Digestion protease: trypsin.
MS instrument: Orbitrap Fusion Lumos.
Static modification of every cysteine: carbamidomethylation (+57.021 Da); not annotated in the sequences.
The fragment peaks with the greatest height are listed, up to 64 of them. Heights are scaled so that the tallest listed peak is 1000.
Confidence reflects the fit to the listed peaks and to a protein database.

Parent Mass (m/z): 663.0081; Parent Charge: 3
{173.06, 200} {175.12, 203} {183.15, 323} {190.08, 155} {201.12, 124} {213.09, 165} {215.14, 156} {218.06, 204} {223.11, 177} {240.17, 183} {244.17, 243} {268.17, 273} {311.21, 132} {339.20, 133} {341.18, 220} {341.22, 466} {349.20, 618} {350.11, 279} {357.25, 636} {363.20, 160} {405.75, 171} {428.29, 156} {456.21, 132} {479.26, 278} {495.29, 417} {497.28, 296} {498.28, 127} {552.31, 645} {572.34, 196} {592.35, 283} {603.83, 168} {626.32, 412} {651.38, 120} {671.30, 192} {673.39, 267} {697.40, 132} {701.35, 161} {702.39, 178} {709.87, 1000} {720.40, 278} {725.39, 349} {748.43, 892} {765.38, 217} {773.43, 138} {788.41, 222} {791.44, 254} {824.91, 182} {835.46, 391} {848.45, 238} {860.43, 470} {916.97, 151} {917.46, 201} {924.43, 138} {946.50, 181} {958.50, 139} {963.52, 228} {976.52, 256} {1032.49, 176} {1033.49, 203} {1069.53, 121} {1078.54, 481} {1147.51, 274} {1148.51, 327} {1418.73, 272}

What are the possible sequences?
GPIATEPDKDQSPVGPGPPK
Certainty: fairly confident, 90%

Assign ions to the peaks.
213.09 → PD internal
240.17 → a3
244.17 → y2
268.17 → b3
311.21 → a4
339.20 → b4
341.18 → PDK internal
341.22 → y3
456.21 → PDKD internal
495.29 → y5
552.31 → y6
603.83 → y12^2+
651.38 → y7
671.30 → PDKDQS internal
701.35 → y14-NH3^2+
709.87 → y14^2+
748.43 → y8
765.38 → y15-H2O^2+
824.91 → y16^2+
835.46 → y9
860.43 → y17^2+
916.97 → y18^2+
917.46 → y18^2+ 13C
946.50 → y10-NH3
963.52 → y10
1078.54 → y11
1418.73 → y14
Probable co-eluting peptide: RKPDEVLDDEDTGSAPLK, charge 3, m/z 662.33; its peaks: y3 357.25, y4 428.29, b4 497.28, y6 572.34, b5 626.32, y7 673.39, b6 725.39, y8 788.41, y10 1032.49, y11 1147.51